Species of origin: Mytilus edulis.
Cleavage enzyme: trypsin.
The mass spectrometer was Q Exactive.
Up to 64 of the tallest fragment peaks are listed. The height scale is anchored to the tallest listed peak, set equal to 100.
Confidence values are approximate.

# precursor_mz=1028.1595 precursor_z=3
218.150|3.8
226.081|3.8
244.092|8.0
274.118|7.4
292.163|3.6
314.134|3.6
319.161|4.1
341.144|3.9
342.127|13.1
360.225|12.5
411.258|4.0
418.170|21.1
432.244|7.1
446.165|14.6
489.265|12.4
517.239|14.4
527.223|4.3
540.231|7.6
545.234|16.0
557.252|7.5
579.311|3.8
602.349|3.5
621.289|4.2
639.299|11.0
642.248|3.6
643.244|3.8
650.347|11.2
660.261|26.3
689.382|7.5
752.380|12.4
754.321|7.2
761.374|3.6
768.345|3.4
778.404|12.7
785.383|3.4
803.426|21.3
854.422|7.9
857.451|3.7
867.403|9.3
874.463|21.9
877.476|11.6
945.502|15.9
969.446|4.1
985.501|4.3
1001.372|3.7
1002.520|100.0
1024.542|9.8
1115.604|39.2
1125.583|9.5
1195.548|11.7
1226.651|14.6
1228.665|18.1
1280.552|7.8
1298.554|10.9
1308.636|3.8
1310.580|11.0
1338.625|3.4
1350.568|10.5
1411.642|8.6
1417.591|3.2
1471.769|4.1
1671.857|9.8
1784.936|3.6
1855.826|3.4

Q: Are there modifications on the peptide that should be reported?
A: No modifications to list.

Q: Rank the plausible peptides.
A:
* GSDWVDPEDPTVIAENELLGAANSIEAAAK: highly likely

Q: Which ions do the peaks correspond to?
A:
218.150: y_2
360.225: y_4
489.265: y_5
602.349: y_6
689.382: y_7
803.426: y_8
874.463: y_9
945.502: y_10
1002.520: y_11
1115.604: y_12
1471.769: y_15
1671.857: y_17
1784.936: y_18
446.165: b_4
545.234: b_5
660.261: b_6
1298.554: b_12
1411.642: b_13
985.501: y_11-NH3
527.223: b_5-H2O
642.248: b_6-H2O
1280.552: b_12-H2O
418.170: a_4
517.239: a_5
226.081: int(EN-H2O)
244.092: int(EN)
314.134: int(DPT)
342.127: int(DPE)
411.258: int(PTVI)
540.231: int(PEDPT)
639.299: int(PEDPTV)

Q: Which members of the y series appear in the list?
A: y2, y4, y5, y6, y7, y8, y9, y10, y11, y12, y15, y17 and y18.

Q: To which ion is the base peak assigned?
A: The annotation at m/z 1002.520 is y_11, which stands for the last 11 residues (GAANSIEAAAK), charge 1+.

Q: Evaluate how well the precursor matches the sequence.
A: The expected m/z is 1028.1666, making the error -6.9 ppm.